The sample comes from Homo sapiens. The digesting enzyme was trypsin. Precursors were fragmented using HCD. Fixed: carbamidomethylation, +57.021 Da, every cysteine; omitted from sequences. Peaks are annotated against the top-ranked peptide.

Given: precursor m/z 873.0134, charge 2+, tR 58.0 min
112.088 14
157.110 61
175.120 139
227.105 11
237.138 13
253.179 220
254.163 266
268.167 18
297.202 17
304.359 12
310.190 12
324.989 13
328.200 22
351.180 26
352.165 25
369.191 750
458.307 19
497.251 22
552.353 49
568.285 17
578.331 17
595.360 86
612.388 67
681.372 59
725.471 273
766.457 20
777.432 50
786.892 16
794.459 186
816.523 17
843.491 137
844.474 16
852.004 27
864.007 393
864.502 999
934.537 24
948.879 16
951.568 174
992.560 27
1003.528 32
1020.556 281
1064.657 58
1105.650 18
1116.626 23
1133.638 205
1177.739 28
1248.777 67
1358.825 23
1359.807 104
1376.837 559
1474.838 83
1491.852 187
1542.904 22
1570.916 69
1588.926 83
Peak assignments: y1 at 175.120; y4 at 458.307; y6 at 612.388; y7 at 725.471; y9 at 951.568; y10 at 1064.657; y11 at 1177.739; y12 at 1248.777; y13 at 1376.837; y14 at 1491.852; y15 at 1588.926; b2 at 254.163; b3 at 369.191; b4 at 497.251; b5 at 568.285; b6 at 681.372; b7 at 794.459; b9 at 1020.556; b10 at 1133.638; b15 at 1570.916; y1-H2O at 157.110; y3-NH3 at 328.200; y6-NH3 at 595.360; y9-NH3 at 934.537; y13-H2O at 1358.825; y13-NH3 at 1359.807; y14-NH3 at 1474.838; b2-NH3 at 237.138; b3-H2O at 351.180; b3-NH3 at 352.165; b7-NH3 at 777.432; b9-NH3 at 1003.528; a7 at 766.457; a9 at 992.560; a10 at 1105.650; a15 at 1542.904; p-H2O++ at 864.007; p-NH3++ at 864.502; internal PE at 227.105; internal LPG at 268.167; immonium R-NH3 at 112.088
Candidate: RPDQALLPELPGLGLR
Certainty: 99%
Intensity explained: 90%
Bond coverage: 11 of 15
Source protein: Agouti-related protein (AGRP, O00253)
Residues: 33-48
Taxon: Homo sapiens
Order not shown by the fragments: P8-E9, P11-G12, L13-L15